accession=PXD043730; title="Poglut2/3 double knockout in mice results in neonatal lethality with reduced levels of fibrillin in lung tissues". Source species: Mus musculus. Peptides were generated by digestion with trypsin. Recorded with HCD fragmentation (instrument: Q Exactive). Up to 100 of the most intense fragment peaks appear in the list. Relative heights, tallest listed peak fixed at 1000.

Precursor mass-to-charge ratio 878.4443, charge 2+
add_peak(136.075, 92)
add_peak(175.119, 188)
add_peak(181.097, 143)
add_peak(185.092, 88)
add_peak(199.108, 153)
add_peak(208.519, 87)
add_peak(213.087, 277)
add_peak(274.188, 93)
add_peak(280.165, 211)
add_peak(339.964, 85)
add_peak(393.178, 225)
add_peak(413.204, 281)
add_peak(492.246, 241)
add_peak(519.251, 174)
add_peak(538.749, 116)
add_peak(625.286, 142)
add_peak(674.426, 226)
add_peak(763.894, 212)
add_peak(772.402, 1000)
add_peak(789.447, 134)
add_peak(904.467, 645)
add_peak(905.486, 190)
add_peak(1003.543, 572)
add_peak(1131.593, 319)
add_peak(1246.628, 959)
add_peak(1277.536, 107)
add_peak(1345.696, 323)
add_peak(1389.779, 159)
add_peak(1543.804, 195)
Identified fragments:
175.119  y1
274.188  y2
674.426  y6
789.447  y7
904.467  y8
1003.543  y9
1131.593  y10
1246.628  y11
1345.696  y12
1543.804  y14
772.402  y14^2+
213.087  b2
625.286  b6
763.894  y14-NH3^2+
393.178  b4-H2O
492.246  b5-H2O
185.092  a2
181.097  internal PT-H2O
199.108  internal PT
413.204  internal DPTV
Peptide: PDPTVDQVDDTSIVVR
Estimated confidence: 99%
Runners-up: none close
Modified residues: none | Elemental formula: C74H122N20O29 | Explained intensity: 84% | Bonds covered: 10 of 15 | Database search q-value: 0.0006 | Species: Mus musculus | Observed mass: 1754.874 Da | Specificity: one end was not made by the enzyme | Order taken from the database: P1-D2, P3-T4, T11-V14